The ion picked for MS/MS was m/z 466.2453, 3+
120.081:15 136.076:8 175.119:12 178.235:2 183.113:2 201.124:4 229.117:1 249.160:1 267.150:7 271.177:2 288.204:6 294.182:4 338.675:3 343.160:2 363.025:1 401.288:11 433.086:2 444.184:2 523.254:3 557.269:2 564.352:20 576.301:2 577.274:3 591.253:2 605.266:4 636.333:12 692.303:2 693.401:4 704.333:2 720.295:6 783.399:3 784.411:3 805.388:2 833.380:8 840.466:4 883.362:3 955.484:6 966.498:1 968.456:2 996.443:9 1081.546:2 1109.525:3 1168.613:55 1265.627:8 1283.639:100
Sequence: LDGRDFEYLIR
Estimated probability: 0.99
Modifications: none
Chemical formula: C63H97N17O19
Monoisotopic mass: 1395.7147 Da
Intensity explained: 80%
Cleavages seen: 9 of 10
Order taken from the database: G3-R4
Annotated peaks: y1 (175.119), y2 (288.204), y3 (401.288), y4 (564.352), y5 (693.401), y6 (840.466), y7 (955.484), y9 (1168.613), y10 (1283.639), b2 (229.117), b5 (557.269), b6 (704.333), b7 (833.380), b8 (996.443), b9 (1109.525), y2-NH3 (271.177), y9-NH3²⁺ (576.301), y10-H2O (1265.627), a2 (201.124), a7 (805.388), internal DGRD (444.184), imm. F (120.081), imm. Y (136.076)

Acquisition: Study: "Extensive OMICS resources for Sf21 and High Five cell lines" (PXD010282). Species listed for the study: Spodoptera frugiperda and Trichoplusia ni. Sample conditions: strain: High Five; material: cells; extract: tryptic peptides, high pH reversed-phase prefractionated; method: MaxQuant Andromeda peak list, HCD FTMS. Peptides were generated by digestion with trypsin. Fragments with a clear isotope pattern were recalculated as singly charged ions.